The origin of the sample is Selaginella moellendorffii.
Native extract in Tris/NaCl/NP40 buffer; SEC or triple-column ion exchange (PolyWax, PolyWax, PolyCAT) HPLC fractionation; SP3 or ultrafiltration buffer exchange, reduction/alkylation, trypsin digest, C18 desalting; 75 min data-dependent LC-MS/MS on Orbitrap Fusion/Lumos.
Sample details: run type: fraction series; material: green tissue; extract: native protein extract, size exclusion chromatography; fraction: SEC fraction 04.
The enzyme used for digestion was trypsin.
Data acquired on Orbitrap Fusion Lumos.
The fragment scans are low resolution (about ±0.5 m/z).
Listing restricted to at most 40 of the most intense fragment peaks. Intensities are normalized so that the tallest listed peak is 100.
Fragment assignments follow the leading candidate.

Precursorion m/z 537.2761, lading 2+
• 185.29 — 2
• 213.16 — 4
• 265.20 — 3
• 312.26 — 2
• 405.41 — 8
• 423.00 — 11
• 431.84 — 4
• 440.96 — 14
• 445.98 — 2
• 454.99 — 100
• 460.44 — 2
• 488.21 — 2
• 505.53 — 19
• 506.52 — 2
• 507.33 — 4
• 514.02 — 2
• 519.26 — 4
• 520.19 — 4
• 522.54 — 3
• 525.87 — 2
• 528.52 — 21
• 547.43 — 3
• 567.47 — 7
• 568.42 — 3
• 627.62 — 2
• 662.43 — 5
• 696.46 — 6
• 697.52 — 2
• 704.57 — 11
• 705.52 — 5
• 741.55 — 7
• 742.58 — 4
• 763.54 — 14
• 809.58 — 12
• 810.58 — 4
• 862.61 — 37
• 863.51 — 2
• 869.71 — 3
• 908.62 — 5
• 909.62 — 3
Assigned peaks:
| m/z | ion |
|---|---|
| 265.20 | y2 +VF |
| 507.33 | y4 +EL |
| 741.55 | y6 +PH |
| 869.71 | y7 +K |
| 567.47 | b5 |
| 696.46 | b6 +E |
| 809.58 | b7 +L |
| 405.41 | b7²⁺ |
| 908.62 | b8 +V |
| 454.99 | b8²⁺ |
| 528.52 | precursor-H2O²⁺ |
| 568.42 | b5+i |
| 697.52 | b6+i |
| 742.58 | y6+i |
| 810.58 | b7+i |
| 909.62 | b8+i |
Candidates, best first:
* GM(ox)KPHELVF (0.99)
Molecular formula: C49H76N12O13S
Calculated mass: 1072.5376 Da
Precursor mass error: +0.1 ppm
Matched intensity: 55%
Neutral mass: 1072.538 Da